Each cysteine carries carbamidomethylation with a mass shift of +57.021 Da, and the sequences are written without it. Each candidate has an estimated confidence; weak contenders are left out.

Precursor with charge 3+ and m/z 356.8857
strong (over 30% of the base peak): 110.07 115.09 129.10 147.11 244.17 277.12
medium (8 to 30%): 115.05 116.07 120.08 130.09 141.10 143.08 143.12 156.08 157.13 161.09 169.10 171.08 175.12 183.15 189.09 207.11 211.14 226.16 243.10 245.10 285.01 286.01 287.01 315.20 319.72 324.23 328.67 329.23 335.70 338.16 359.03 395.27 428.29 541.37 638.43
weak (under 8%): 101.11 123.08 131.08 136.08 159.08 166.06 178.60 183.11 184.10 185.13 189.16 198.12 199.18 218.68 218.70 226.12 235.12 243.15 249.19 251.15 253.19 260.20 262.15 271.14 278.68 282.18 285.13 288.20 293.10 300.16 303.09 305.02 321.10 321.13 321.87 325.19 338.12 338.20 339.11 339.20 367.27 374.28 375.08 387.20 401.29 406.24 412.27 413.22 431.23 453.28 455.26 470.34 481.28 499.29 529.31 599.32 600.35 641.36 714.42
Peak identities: y1 = 147.11; y2 = 244.17; y3 = 315.20; y4 = 428.29; y5 = 541.37; y6 = 638.43; y6²⁺ = 319.72; b2 = 189.09; b3 = 431.23; b5 = 641.36; y1-H2O = 129.10; y1-NH3 = 130.09; y2-H2O = 226.16; b2-H2O = 171.08; b3-H2O = 413.22; b3-H2O²⁺ = 207.11; a2 = 161.09; internal LAP = 282.18; internal PLL = 324.23; internal PLLA = 395.27; internal K[GG]PL = 453.28; Imm-K = 101.11
Rank 1: STK[GG]PLLAPK - 0.99
PTMs: a diglycine remnant of ubiquitin on K3; Chemical formula: C48H85N13O14; Theoretical neutral mass: 1067.6339 Da; Explained intensity: 39%; Taxon: Homo sapiens; Neutral mass: 1067.635 Da; Residues whose order the peaks leave open: S1-T2

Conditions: This one is from Homo sapiens. Experimental condition: strain: U2OS; material: cells; treatment: MG132 (proteasome inhibitor); dose: 10 µM; time: 4 h; medium: DMEM with 10% fetal bovine serum; extract: diGly (K-ε-GG) antibody enrichment; fraction: pool P2. Digestion was done with trypsin. Run on Q Exactive, fragmented with HCD.